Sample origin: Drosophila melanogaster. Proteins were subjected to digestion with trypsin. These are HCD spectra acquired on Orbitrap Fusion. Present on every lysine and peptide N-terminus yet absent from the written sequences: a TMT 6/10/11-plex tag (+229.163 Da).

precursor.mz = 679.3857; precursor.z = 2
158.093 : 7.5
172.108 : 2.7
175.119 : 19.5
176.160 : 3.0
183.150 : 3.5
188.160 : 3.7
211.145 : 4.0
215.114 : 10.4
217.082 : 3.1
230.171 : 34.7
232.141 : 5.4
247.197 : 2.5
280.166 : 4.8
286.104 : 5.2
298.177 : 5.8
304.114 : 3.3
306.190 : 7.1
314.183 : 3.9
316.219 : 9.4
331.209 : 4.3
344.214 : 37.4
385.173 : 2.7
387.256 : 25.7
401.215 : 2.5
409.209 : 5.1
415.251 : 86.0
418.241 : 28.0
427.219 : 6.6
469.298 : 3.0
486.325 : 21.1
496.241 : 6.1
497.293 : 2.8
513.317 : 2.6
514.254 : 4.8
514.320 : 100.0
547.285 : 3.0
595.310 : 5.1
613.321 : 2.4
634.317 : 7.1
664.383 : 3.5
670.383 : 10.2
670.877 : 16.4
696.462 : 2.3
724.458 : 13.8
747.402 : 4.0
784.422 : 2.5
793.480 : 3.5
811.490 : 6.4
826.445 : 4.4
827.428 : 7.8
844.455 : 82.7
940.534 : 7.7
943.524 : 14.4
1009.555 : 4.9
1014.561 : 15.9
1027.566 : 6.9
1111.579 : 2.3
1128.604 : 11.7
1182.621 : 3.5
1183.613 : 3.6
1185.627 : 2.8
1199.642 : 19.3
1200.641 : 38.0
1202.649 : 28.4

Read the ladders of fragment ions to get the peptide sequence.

The neutral mass calculated from the precursor m/z 679.3857 and charge 2+ is 1356.757 Da.

Start at 19.018 (water plus a proton) and follow the y series from the C-terminus:
y1 175.119: +156.101 = R
y2 232.141: +57.022 = G
y3 331.209: +99.068 = V
y4 418.241: +87.032 = S
y5 547.285: +129.044 = E
y6 634.317: +87.032 = S
y7 747.402: +113.085 = L/I
y8 844.455: +97.053 = P
y9 943.524: +99.069 = V
y10 1014.561: +71.037 = A
MH+ minus the last y ion: 343.20 = N with the terminal +229.16

b series, read from the N-terminus, starting from a proton (1.007):
b1 344.214: +343.207 = N with the terminal +229.16
b2 415.251: +71.037 = A
b3 514.320: +99.069 = V
b5 724.458: +210.138 = a gap that could be L/I + P
b6 811.490: +87.032 = S
b7 940.534: +129.044 = E
b8 1027.566: +87.032 = S
Taking water and the last b ion from MH+ leaves 312.19 = a gap consistent with R + R

The matched peptide reads NAVPLSESVGR and has a calculated mass of 1356.756 Da. The masses do not tell L from I, so that choice is not read from the ladders.

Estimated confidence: almost certain
Labelled peaks:
m/z 514.320: b3
m/z 415.251: b2
m/z 844.455: y8
m/z 344.214: b1
m/z 230.171: cleaved tag
m/z 418.241: y4
m/z 387.256: a2
m/z 486.325: a3
m/z 175.119: y1
m/z 670.877: prec-17^2+
m/z 1014.561: y10
m/z 943.524: y9
m/z 724.458: b5
m/z 215.114: y2-17
m/z 670.383: prec-18^2+
m/z 316.219: a1
m/z 827.428: y8-17
m/z 940.534: b7
m/z 158.093: y1-17
m/z 634.317: y6
m/z 1027.566: b8
m/z 427.219: PLSE internal
m/z 811.490: b6
m/z 298.177: PLS internal
m/z 232.141: y2
m/z 286.104: SES-18 internal
m/z 1009.555: b8-18
m/z 280.166: PLS-18 internal
m/z 514.254: PLSES internal
m/z 826.445: y8-18
m/z 331.209: y3
m/z 211.145: PL internal
m/z 747.402: y7
m/z 314.183: y3-17
m/z 183.150: PL-28 internal
m/z 793.480: b6-18
m/z 304.114: SES internal
m/z 217.082: SE internal
m/z 547.285: y5
m/z 497.293: b3-17
m/z 401.215: y4-17
m/z 613.321: PLSESV internal
m/z 696.462: a5